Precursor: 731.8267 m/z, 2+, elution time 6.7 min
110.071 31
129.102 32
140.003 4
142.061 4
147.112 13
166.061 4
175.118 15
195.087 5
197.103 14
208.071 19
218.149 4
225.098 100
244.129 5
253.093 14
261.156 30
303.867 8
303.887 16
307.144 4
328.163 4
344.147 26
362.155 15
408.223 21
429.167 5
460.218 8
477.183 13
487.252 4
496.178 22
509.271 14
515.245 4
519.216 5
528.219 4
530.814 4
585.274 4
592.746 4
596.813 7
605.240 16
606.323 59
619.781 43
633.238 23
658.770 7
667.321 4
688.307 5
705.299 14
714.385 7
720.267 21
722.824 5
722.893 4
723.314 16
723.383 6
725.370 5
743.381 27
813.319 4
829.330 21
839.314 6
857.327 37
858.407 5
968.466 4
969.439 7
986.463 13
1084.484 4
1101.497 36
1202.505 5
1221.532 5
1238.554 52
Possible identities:
#1 SHHDQDHPTFNK	99%
Molecular formula: C62H87N21O21
Precursor mass error: +0.2 ppm
Bond coverage: 11 of 11
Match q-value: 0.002
Source protein: Alpha-1-antitrypsin (SERPINA1, P01009)
Organism: Homo sapiens
Peptide ends: one end was not made by the enzyme
Ions assigned:
110.071 31 imm H
129.102 32 y1-H2O
140.003 4 ?
142.061 4 ?
147.112 13 y1
166.061 4 ?
175.118 15 ?
195.087 5 ?
197.103 14 a2
208.071 19 ?
218.149 4 ?
225.098 100 b2
244.129 5 y2-NH3
253.093 14 int(HD)
261.156 30 y2
303.867 8 ?
303.887 16 ?
307.144 4 ?
328.163 4 ?
344.147 26 b3-H2O
362.155 15 b3
408.223 21 y3
429.167 5 b7²⁺
460.218 8 int(PTFN)
477.183 13 b4
487.252 4 ?
496.178 22 int(HDQD)
509.271 14 y4
515.245 4 ?
519.216 5 b9-H2O²⁺
528.219 4 b9²⁺
530.814 4 ?
585.274 4 ?
592.746 4 b10-H2O²⁺
596.813 7 ?
605.240 16 b5
606.323 59 y5
619.781 43 y10²⁺
633.238 23 ?
658.770 7 b11²⁺
667.321 4 ?
688.307 5 y11²⁺
705.299 14 ?
714.385 7 ?
720.267 21 b6
722.824 5 precursor-H2O²⁺
722.893 4 ?
723.314 16 precursor-NH3²⁺
723.383 6 ?
725.370 5 y6-H2O
743.381 27 y6
813.319 4 ?
829.330 21 a7
839.314 6 b7-H2O
857.327 37 b7
858.407 5 y7
968.466 4 y8-H2O
969.439 7 y8-NH3
986.463 13 y8
1084.484 4 ?
1101.497 36 y9
1202.505 5 b10
1221.532 5 y10-NH3
1238.554 52 y10

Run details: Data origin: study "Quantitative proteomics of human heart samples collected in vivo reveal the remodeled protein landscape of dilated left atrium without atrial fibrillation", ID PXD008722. This sample is of Homo sapiens origin. Experimental condition: material: right atrium biopsy; clinical group: mitral valve regurgitation; fraction: 10. Proteins were proteolysed with trypsin. Measured on Q Exactive (HCD).